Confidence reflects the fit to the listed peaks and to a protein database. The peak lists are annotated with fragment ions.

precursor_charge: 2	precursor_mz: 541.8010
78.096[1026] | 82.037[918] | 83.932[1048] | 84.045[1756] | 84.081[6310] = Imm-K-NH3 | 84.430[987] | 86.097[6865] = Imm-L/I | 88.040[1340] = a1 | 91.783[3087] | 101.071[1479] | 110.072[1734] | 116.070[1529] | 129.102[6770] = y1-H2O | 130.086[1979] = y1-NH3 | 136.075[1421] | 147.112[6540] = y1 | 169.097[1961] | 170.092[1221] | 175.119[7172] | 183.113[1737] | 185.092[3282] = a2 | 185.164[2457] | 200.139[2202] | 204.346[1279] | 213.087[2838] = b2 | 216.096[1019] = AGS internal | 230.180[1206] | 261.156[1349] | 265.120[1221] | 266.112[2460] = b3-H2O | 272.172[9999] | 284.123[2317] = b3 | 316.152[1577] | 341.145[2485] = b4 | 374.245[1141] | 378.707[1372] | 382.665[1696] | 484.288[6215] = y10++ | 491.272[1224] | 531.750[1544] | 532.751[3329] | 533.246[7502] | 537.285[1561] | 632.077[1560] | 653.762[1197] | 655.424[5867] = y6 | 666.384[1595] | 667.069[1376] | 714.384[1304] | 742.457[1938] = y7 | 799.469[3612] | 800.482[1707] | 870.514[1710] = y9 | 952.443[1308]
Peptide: DPAGSPAALRK (firm, 99%)
PTMs: none; Theoretical neutral mass: 1081.5880 Da; Share of listed intensity explained: 42%; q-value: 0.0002; Protein match: Tubby-related protein 1 (Tulp1, Q9Z273); Species: Mus musculus; Stretches of unproven order: P6-R10

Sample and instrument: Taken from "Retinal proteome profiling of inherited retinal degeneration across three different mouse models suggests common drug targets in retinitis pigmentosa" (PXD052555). Sample from Mus musculus. Conditions of this sample: material: retina; genotype: wild type; health: healthy; time: postnatal day 38; setting: dark rearing to postnatal day 28, then cyclic light rearing for 9 days; sex: male. Proteins were subjected to digestion with trypsin. Fragmentation: HCD; instrument: Q Exactive.